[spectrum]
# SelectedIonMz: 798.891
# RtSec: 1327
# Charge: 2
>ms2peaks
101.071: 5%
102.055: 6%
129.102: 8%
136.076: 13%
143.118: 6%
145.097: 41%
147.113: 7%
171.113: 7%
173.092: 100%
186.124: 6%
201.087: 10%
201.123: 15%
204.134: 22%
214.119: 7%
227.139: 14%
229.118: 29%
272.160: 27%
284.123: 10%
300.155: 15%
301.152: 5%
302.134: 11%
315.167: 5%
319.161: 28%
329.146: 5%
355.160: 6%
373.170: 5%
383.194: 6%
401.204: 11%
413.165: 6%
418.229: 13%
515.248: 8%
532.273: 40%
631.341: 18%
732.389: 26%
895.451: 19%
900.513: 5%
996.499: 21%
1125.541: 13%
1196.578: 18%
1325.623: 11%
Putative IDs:
  TAVEAETYTVNVDGK - 99%
Mods: none | Molecular formula: C68H109N17O27 | Monoisotopic mass: 1595.7679 Da | Intensity explained: 92% | Bond coverage: 13 of 14 | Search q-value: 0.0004 | Precursor neutral mass: 1595.767 Da
Interpreted peaks: b2 = 173.092 | a2 = 145.097 | y5 = 532.273 | int VE = 229.118 | y3 = 319.161 | b3 = 272.160 | y7 = 732.389 | y2 = 204.134 | y9 = 996.499 | y8 = 895.451 | y11 = 1196.578 | y6 = 631.341 | int TV = 201.123 | int AVE = 300.155 | y4 = 418.229 | y10 = 1125.541 | Imm-Y = 136.076 | b4 = 401.204 | y12 = 1325.623 | y3-NH3 = 302.134 | int EA = 201.087 | y1-H2O = 129.102 | y5-NH3 = 515.248 | int VN = 214.119 | int AV = 171.113 | y1 = 147.113 | int AV-CO = 143.118 | y2-H2O = 186.124 | Imm-E = 102.055 | b4-H2O = 383.194 | y3-H2O = 301.152 | int TVN = 315.167 | int NVD = 329.146

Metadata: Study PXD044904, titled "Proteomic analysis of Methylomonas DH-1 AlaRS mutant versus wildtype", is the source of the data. Taxonomy: Methylomonas sp. The study asks why a single-point mutation (L219M) in alanyl-tRNA synthetase raises lactate tolerance in the methanotroph Methylomonas sp. DH-1. Whole-cell proteomes of strains carrying wild-type AlaRS or AlaRS L219M were compared under normal growth and lactate stress. The sample: strain: DH-1; material: cells; medium: nitrate mineral salts medium with 20% methane. Protease used: trypsin. Instrument: Q Exactive Plus (fragmentation by HCD).